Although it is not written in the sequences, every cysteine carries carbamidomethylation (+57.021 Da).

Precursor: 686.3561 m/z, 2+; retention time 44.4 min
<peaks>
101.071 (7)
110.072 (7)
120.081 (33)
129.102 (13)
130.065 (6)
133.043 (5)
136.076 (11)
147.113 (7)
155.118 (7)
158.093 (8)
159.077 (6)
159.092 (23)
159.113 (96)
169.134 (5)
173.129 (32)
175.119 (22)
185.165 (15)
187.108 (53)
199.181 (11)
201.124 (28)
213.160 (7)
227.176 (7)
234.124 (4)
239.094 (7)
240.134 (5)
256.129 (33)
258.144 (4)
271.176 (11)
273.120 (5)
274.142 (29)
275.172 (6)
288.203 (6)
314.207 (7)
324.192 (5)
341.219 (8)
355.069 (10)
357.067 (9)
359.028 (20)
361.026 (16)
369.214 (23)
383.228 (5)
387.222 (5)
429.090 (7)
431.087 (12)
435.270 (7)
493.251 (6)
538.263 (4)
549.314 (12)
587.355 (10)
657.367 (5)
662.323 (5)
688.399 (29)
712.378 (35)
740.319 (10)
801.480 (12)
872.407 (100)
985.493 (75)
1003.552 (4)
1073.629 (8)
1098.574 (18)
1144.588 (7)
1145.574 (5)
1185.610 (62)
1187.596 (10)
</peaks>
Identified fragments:
175.119: y1+ +R
288.203: y2+ +L
435.270: y3+ +F
549.314: y4+ +N
712.378: y5+ +Y
872.407: y6+ +C
985.493: y7+ +L
493.251: y7++
1098.574: y8+ +L
1185.610: y9+ +S
187.108: b2+ +SV
274.142: b3+ +S
387.222: b4+ +L
158.093: y1-NH3+
271.176: y2-NH3+
256.129: b3-H2O+
369.214: b4-H2O+
159.113: a2+
173.129: internal SL-CO
199.181: internal LL-CO
201.124: internal SL
227.176: internal LL
314.207: internal SLL
538.263: internal YNFL
120.081: Imm-F
133.043: Imm-C(cam)
136.076: Imm-Y
Interpretation: SVSLLCYNFLR (confidence 0.99)
Calculated monoisotopic mass: 1370.7017 Da; Measured neutral mass: 1370.698 Da

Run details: The origin of the sample is Homo sapiens. The sample: run type: fraction series; strain: Hep3B; material: cells; health: hepatocellular carcinoma; method: Q Exactive, data-dependent LC-MS/MS; fraction: fraction 19. These are HCD spectra.